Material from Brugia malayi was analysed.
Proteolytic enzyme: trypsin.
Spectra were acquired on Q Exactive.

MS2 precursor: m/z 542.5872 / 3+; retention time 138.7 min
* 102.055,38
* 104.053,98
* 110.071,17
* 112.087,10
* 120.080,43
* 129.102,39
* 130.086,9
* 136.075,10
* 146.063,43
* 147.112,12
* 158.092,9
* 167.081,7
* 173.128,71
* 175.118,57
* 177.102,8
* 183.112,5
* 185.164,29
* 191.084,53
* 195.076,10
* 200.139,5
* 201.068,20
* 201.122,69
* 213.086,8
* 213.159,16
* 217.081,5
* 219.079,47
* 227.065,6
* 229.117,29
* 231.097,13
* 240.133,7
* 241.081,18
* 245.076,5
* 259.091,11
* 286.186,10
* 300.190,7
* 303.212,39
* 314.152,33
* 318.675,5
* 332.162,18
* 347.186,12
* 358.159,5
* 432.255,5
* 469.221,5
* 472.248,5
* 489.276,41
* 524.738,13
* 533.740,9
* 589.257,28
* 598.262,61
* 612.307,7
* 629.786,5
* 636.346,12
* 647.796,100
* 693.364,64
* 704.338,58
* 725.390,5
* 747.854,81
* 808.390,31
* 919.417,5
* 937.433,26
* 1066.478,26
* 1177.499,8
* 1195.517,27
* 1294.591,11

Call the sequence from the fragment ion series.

Given a precursor m/z of 542.5872 and a charge of 3+, the neutral mass equals 1624.740 Da.

y ladder (C-terminus first), start = water + proton (19.018):
y1 175.118: +156.100 = R
y2 303.212: +128.094 = K
y3 432.255: +129.043 = E
y4 489.276: +57.021 = G
y5 636.346: +147.070 = F
y6 693.364: +57.018 = G
y7 808.390: +115.026 = D
y8 937.433: +129.043 = E
y9 1066.478: +129.045 = E
y10 1195.517: +129.039 = E
y11 1294.591: +99.074 = V
Remainder from the last y ion to MH+: 331.16 = a stretch of undetermined residues

b ions in order from the N-terminus, measured from a proton (1.007):
b2 219.079: +218.072 = a gap consistent with A + M(+15.99), or M + S
b3 332.162: +113.083 = L/I

Combined: {218.072}LVEEEDGFGEKR. These steps give only the mass of each gap. Any L could be I.

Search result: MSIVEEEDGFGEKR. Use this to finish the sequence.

- MS: calculated 218.073, observed 218.072
Total: 1624.740 Da calculated, 1624.740 Da from the precursor.

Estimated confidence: 0.99
Peak assignments: 175.118 -> y1+, 303.212 -> y2+, 432.255 -> y3+, 489.276 -> y4+, 636.346 -> y5+, 318.675 -> y5++, 693.364 -> y6+, 347.186 -> y6++, 808.390 -> y7+, 937.433 -> y8+, 469.221 -> y8++, 1066.478 -> y9+, 533.740 -> y9++, 1195.517 -> y10+, 598.262 -> y10++, 1294.591 -> y11+, 647.796 -> y11++, 704.338 -> y12++, 747.854 -> y13++, 219.079 -> b2+, 332.162 -> b3+, 158.092 -> y1-NH3+, 286.186 -> y2-NH3+, 472.248 -> y4-NH3+, 919.417 -> y8-H2O+, 524.738 -> y9-H2O++, 1177.499 -> y10-H2O+, 589.257 -> y10-H2O++, 201.068 -> b2-H2O+, 314.152 -> b3-H2O+, 191.084 -> a2+, 173.128 -> SI-CO internal, 183.112 -> SI-H2O internal, 185.164 -> IV-CO internal, 201.122 -> SI internal, 213.159 -> IV internal, 217.081 -> ED-CO internal, 227.065 -> ED-H2O internal, 229.117 -> VE internal, 231.097 -> EE-CO internal, 241.081 -> EE-H2O internal, 245.076 -> ED internal, 259.091 -> EE internal, 300.190 -> SIV internal, 358.159 -> VEE internal, 102.055 -> immonium E, 104.053 -> immonium M, 112.087 -> immonium R-NH3, 120.080 -> immonium F